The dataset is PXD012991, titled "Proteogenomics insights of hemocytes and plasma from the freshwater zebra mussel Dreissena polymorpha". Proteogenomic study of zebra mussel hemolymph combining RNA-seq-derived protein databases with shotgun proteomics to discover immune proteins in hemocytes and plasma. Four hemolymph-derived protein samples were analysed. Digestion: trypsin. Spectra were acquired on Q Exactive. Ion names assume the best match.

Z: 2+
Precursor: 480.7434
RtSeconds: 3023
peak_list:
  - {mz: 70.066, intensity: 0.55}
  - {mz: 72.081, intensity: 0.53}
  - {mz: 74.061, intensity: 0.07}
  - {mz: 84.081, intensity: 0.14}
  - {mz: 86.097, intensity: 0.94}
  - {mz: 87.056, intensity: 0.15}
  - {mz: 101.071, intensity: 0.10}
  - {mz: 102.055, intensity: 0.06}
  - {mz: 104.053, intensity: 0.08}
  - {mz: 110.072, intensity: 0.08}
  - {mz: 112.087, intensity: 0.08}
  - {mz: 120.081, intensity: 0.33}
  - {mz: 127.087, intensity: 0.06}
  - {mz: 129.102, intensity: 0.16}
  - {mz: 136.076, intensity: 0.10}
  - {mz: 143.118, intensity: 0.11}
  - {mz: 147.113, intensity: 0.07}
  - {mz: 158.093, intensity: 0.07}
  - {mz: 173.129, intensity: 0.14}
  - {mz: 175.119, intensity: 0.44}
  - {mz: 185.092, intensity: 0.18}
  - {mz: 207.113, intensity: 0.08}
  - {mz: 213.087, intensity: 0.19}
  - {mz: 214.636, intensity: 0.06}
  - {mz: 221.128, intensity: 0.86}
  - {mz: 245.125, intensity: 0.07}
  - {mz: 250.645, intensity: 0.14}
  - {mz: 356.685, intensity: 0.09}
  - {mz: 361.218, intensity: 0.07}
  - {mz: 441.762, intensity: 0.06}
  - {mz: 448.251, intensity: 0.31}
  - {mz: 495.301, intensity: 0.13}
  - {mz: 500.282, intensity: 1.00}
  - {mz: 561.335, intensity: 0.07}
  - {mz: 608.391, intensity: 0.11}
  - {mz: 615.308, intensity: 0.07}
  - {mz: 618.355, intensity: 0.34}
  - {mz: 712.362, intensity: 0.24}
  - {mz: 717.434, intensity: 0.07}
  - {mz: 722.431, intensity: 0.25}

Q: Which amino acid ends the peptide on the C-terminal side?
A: The residue is arginine (R).

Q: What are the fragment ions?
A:
  70.066 imm P
  74.061 a1
  86.097 imm L/I
  112.087 imm R-17
  120.081 imm F
  158.093 y1-17
  175.119 y1
  185.092 PD-28 internal
  213.087 PD internal
  221.128 a2
  250.645 y4^2
  356.685 y6^2
  500.282 y4
  615.308 y5
  712.362 y6

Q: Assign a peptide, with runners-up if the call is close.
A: TFPDPIDR (probable)

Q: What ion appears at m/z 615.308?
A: m/z 615.308 is y5: the last 5 residues (DPIDR), charge 1+.

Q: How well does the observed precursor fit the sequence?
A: The error is +1.0 ppm, given a calculated m/z of 480.7429.